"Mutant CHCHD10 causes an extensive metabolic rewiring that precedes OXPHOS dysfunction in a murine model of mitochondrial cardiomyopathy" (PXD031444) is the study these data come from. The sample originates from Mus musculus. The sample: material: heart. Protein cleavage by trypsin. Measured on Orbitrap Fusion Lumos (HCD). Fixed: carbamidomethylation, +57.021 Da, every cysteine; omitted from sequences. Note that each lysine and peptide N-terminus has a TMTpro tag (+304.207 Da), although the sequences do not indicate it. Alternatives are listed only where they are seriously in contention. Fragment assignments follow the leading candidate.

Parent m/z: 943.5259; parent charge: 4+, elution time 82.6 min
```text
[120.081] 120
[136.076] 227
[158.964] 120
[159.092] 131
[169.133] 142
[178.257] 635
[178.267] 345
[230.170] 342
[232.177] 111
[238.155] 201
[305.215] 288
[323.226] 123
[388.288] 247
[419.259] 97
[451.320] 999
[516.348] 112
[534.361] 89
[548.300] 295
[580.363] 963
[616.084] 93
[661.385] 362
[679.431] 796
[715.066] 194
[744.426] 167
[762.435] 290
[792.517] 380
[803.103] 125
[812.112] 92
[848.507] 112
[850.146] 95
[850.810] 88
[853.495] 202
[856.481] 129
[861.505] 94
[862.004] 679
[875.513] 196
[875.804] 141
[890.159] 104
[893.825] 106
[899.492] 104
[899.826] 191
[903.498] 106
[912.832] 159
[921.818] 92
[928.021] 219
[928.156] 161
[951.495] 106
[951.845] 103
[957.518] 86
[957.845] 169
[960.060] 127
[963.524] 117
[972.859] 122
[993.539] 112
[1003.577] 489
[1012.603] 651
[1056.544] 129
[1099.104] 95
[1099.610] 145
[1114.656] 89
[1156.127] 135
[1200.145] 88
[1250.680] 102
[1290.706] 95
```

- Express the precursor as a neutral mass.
  The calculation (m/z − 1.00728) × 4 returns 3770.074 Da.

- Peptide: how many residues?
  It has 25 residues.

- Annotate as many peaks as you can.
  451.320 -> y1, 580.363 -> y2, 679.431 -> y3, 792.517 -> y4, 1012.603 -> y6, 419.259 -> b1, 548.300 -> b2, 661.385 -> b3, 762.435 -> b4, 875.513 -> b5, 1003.577 -> b6, 1290.706 -> b8, 862.004 -> b9^2+, 960.060 -> b11^2+, 1099.104 -> b13^2+, 1156.127 -> b15^2+, 744.426 -> b4-18, 853.495 -> b9-17^2+, 516.348 -> internal-TK-18, 534.361 -> internal-TK, 136.076 -> imm Y, 159.092 -> imm W, 305.215 -> whole tag, 1099.610 -> b13^2+ isotope

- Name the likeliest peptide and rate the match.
  1. NEITLQWTKPVYDGGSM[+15.9949]ITGYIVEK | 0.90

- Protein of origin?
  Titin (Ttn, A2ASS6), residues 25324 to 25348.

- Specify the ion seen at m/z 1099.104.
  At m/z 1099.104 the ion is b13^2+, which denotes the first 13 residues (NEITLQWTKPVYD), charge 2+.

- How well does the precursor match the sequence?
  Expected m/z 943.5178; deviation +8.5 ppm.

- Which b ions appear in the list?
  b1, b2, b3, b4, b5, b6, b8, b9, b11, b13 and b15.